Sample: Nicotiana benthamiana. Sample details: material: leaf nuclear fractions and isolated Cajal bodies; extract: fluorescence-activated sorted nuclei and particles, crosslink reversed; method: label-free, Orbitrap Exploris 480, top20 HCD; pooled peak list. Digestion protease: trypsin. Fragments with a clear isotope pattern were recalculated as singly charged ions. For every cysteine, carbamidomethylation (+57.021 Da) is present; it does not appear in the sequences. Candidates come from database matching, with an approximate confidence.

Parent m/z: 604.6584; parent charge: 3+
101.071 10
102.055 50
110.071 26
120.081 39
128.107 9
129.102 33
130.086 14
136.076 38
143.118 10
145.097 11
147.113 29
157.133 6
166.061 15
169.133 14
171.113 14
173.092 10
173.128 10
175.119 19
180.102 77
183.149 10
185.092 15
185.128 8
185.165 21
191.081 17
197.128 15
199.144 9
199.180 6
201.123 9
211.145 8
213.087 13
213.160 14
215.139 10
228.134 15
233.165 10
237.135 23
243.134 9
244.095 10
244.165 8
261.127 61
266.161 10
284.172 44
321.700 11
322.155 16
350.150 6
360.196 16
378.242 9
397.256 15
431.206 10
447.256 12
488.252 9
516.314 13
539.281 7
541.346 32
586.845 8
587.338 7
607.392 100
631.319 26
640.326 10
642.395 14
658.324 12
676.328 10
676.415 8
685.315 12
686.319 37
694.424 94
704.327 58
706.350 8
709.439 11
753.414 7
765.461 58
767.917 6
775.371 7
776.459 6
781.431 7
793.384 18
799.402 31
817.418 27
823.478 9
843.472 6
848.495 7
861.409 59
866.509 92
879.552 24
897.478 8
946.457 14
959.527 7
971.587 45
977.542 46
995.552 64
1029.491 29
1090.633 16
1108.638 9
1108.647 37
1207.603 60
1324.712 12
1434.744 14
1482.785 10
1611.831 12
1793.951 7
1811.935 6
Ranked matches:
  LM[+15.9949]VQDTLETASPLIHK, probability 50%
  LM[+15.9949]VQDTLETASPIIHK, probability 50%
Peaks accounted for under the best match:
  147.113 y1
  284.172 y2
  397.256 y3
  607.392 y5
  694.424 y6
  765.461 y7
  866.509 y8
  995.552 y9
  1108.638 y10
  1324.712 y12
  261.127 b2
  360.196 b3
  488.252 b4
  704.327 b6
  817.418 b7
  946.457 b8
  129.102 y1-18
  130.086 y1-17
  266.161 y2-18
  676.415 y6-18
  848.495 y8-18
  977.542 y9-18
  1090.633 y10-18
  197.128 b2-64
  539.281 b5-64
  640.326 b6-64
  686.319 b6-18
  753.414 b7-64
  799.402 b7-18
  1029.491 b9-18
  145.097 int TA-28
  173.092 int TA
  183.149 int PL-28
  185.092 int SP
  211.145 int PL
  215.139 int TL
  228.134 int VQ
  243.134 int LE
  244.095 int QD
  101.071 Q immonium
  102.055 E immonium
  110.071 H immonium